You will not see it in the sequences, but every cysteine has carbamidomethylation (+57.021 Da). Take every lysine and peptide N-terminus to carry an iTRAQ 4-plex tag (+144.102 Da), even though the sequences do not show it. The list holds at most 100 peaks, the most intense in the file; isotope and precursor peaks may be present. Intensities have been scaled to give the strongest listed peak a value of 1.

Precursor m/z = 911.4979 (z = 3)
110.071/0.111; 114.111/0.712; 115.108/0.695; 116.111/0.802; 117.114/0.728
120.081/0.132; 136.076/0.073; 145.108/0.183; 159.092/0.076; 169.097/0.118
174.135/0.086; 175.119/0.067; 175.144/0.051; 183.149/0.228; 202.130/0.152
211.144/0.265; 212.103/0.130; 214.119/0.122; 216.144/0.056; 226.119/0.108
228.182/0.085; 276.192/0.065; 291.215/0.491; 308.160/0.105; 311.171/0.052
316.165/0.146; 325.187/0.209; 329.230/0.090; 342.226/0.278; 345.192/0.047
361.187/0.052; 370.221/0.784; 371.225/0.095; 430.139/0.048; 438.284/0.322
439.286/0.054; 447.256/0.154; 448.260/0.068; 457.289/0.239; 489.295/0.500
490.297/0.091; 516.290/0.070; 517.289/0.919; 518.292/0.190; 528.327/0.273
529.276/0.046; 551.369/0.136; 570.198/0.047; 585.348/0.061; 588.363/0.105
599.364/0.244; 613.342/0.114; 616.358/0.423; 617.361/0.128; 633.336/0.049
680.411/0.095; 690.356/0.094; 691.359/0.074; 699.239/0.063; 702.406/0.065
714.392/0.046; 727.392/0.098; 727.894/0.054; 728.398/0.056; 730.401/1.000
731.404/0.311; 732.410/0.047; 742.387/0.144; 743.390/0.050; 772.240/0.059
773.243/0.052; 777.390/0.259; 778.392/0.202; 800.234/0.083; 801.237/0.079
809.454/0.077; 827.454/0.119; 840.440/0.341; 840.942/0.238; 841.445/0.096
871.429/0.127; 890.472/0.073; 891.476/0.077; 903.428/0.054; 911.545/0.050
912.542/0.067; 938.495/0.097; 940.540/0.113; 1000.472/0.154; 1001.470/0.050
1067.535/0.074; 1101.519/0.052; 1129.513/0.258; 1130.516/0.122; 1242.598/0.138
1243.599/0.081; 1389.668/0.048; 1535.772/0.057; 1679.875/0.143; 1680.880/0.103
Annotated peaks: y1 +K 291.215, y2 +F 438.284, y3 +L 551.369, y4 +E 680.411, y5 +E 809.454, y6 +E 938.495, y7 +E 1067.535, y9^2+ +NK 727.392, y11 +PE 1679.875, y11^2+ 840.440, b1 +G 202.130, b3 +PA 370.221, b4 +F 517.289, b5 +V 616.358, b6 +N 730.401, b7 +P 827.454, b8 +L 940.540, a1 174.135, a3 342.226, a4 489.295, a5 588.363, a6 702.406, a8 912.542, PA internal 169.097, PL-28 internal 183.149, PL internal 211.144, NP internal 212.103, VN internal 214.119, VNP internal 311.171, PAF internal 316.165, NPL internal 325.187, FVN internal 361.187, ENK internal 516.290, PAFVN internal 529.276, PENK internal 613.342, PENKE internal 742.387, PENKEE internal 871.429, imm(F) 120.081, whole tag 145.108, tag reporter 114.111, tag reporter 115.108, tag reporter 116.111, tag reporter 117.114, b3 13C 371.225, y2 13C 439.286, a4 13C 490.297, b4 13C 518.292, b5 13C 617.361, y9^2+ 13C 727.894, y9^2+ 13C2 728.398, b6 13C 731.404, b6 13C2 732.410, PENKE internal 13C 743.390, y11^2+ 13C 840.942, y11^2+ 13C2 841.445, y11 13C 1680.880
Candidate: GPAFVNPLIPENKEEEELFK (prob. 99%)
Molecular formula: C118[13C]9H198N27[15N]3O36; Theoretical neutral mass: 2731.4798 Da; Precursor mass error: -2.9 ppm; Bond coverage: 16 of 19; From protein: Acyl-coenzyme A thioesterase 9, mitochondrial (Acot9, Q9R0X4); Species: Mus musculus; Precursor neutral mass: 2731.472 Da; Order not fixed by the main ion series: P2-A3, P10-E11, N12-K13

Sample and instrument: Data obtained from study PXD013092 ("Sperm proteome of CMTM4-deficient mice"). Species sampled: Mus musculus. Sample conditions: material: sperm; itraq mix: Cmtm4 knockout and wild type. Peptides were generated by digestion with trypsin. Instrument | Q Exactive.